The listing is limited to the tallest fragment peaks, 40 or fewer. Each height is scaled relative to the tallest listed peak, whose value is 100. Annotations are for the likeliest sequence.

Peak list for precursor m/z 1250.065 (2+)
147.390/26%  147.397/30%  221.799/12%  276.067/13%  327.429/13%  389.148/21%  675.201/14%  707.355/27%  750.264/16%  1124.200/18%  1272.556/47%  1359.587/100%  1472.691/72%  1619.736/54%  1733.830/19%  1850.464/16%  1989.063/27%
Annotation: 707.36 y7+, 1272.56 y12+, 1359.59 y13+, 1619.74 y15+, 389.15 b3+, 276.07 C(cam)D internal
Suggested sequence: LC(cam)DYNTLFISGTDEYGTATETK (high, 90%)
Molecular formula: C108H163N25O41S
Theoretical neutral mass: 2498.1159 Da
Matched intensity: 50%
Bonds covered: 5 of 21
Protein: Methionine--tRNA ligase, cytoplasmic (LOC113507470, A0A7E5X122)
Residues: 295-316
Precursor neutral mass: 2498.115 Da

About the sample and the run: Species listed for the study: Spodoptera frugiperda and Trichoplusia ni. Conditions of this sample: strain: High Five; material: cells; extract: tryptic peptides, high pH reversed-phase prefractionated; method: MaxQuant Andromeda peak list, HCD FTMS. Proteolysis: trypsin. Charge deconvolution was applied to those fragments whose charge was readable.